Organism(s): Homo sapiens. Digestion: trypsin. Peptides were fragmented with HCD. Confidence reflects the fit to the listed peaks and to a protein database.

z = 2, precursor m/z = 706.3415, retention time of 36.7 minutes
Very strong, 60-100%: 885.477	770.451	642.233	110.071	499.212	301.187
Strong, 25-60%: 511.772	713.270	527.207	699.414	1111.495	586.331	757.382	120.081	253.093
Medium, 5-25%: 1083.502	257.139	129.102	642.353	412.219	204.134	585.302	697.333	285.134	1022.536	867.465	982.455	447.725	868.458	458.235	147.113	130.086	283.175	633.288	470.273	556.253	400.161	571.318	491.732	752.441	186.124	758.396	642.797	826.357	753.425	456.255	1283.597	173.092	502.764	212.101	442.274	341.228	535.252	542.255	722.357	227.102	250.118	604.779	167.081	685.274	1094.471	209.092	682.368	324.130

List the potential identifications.
[-17.0265]-QMFHDALREPGK
Match confidence: secure

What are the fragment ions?
ion	m/z
y1	147.113
y2	204.134
y3	301.187
y5	586.331
y6	699.414
y7	770.451
y8	885.477
y9	1022.536
y9++	511.772
y10++	585.302
b4	527.207
b5	642.233
b6	713.270
b7	826.357
b8	982.455
b8++	491.732
b9	1111.495
b9++	556.253
b10++	604.779
b11++	633.288
y1-H2O	129.102
y1-NH3	130.086
y2-H2O	186.124
y3-H2O	283.175
y4-H2O	412.219
y7-H2O	752.441
y7-NH3	753.425
y8-H2O	867.465
y8-NH3	868.458
y9-H2O++	502.764
b9-NH3	1094.471
a4	499.212
a6	685.274
a9	1083.502
prec-H2O++	697.333
internal EP-H2O	209.092
internal EP	227.102
internal HD	253.093
internal FH-CO	257.139
internal FH	285.134
internal HDA	324.130
internal ALR	341.228
internal FHD	400.161
internal DALR	456.255
internal ALRE	470.273
H immonium	110.071
F immonium	120.081